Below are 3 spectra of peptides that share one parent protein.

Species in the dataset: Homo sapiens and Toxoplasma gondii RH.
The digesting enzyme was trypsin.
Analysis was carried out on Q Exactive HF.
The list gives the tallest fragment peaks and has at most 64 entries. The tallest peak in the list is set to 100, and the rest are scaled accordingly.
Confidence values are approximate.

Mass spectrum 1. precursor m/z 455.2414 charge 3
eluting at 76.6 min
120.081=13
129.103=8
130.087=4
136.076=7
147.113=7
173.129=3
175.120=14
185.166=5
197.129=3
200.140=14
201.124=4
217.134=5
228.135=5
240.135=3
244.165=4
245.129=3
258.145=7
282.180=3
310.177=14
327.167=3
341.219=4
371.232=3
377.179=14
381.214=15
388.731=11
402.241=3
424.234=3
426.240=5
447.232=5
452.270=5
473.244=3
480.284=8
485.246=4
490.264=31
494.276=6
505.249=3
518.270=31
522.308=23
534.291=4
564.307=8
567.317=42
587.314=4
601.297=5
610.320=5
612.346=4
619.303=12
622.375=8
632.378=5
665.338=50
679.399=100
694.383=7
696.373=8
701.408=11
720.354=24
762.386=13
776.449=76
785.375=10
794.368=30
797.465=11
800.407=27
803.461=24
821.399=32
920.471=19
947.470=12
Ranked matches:
- GTVSVVTTELSDR | almost certain
Peak identities: 821.40: y7; 490.26: y4; 720.35: y6; 920.47: y8; 175.12: y1; 377.18: y3; 619.30: y5; 258.15: b3; 601.30: y5-H2O; 426.24: b5-H2O; 327.17: b4-H2O; 240.14: b3-H2O

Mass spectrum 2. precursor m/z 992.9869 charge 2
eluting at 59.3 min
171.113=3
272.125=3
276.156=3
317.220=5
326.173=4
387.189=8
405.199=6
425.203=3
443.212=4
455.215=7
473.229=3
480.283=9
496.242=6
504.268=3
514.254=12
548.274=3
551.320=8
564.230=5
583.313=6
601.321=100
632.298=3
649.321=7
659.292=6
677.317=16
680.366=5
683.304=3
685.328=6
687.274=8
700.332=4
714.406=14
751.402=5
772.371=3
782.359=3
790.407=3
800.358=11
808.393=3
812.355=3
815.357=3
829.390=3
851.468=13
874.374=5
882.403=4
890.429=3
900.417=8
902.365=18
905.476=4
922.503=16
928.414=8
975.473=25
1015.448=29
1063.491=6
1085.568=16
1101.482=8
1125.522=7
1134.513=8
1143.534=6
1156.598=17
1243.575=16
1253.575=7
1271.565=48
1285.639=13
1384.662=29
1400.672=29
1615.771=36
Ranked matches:
- VAAQSQDEAYAHIPVEEK | almost certain
Peak identities: 601.32: y5; 1271.57: b12; 1615.77: y14; 1384.66: b13; 1400.67: y12; 1156.60: y10; 1085.57: y9; 922.50: y8; 1243.58: a12; 714.41: y6; 1285.64: y11; 851.47: y7; 900.42: b9; 387.19: y3-H2O; 1134.51: b11; 1253.58: b12-H2O; 455.22: PVEE internal; 405.20: y3; 583.31: y5-H2O; 905.48: y8-NH3; 326.17: PVE internal; 882.40: b9-H2O; 700.33: b7; 808.39: y14 2+; 171.11: b2; 276.16: y2; 504.27: y4; 812.36: b8-NH3; 683.30: b7-NH3

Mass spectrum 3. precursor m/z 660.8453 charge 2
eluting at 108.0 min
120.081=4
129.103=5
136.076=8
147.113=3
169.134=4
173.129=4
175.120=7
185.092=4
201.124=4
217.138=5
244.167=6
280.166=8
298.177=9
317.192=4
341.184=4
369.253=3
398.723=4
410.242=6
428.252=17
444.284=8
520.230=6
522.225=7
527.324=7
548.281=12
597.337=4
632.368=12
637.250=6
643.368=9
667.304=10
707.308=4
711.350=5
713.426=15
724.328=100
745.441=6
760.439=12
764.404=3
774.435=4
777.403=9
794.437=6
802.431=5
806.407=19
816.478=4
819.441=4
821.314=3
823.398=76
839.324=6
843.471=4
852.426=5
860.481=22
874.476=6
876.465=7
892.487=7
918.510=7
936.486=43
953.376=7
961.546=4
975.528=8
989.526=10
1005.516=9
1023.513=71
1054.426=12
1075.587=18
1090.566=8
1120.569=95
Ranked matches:
- VTPSLVGFTEDR | almost certain
Peak identities: 724.33: y6; 1120.57: y10; 823.40: y7; 1023.51: y9; 936.49: y8; 667.30: y5; 298.18: b3; 280.17: b3-H2O; 175.12: y1; 173.13: a2; 185.09: PS internal; 707.31: y6-NH3; 201.12: b2; 120.08: F immonium
Likely co-fragmented peptide: IMNTFSVVPSPK, charge 2, m/z 660.36; its peaks: 147.11: y1; 244.17: y2; 428.25: y4; 527.32: y5; 713.43: y7; 1075.59: y10

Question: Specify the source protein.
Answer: DnaK family protein (BN1205_070540, B9QLT2, Toxoplasma gondii).

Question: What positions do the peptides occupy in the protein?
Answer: GTVSVVTTELSDR (21-33), VTPSLVGFTEDR (34-45), VAAQSQDEAYAHIPVEEK (700-717).

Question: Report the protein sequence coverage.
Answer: Sequence coverage: 43/818 residues, 5%.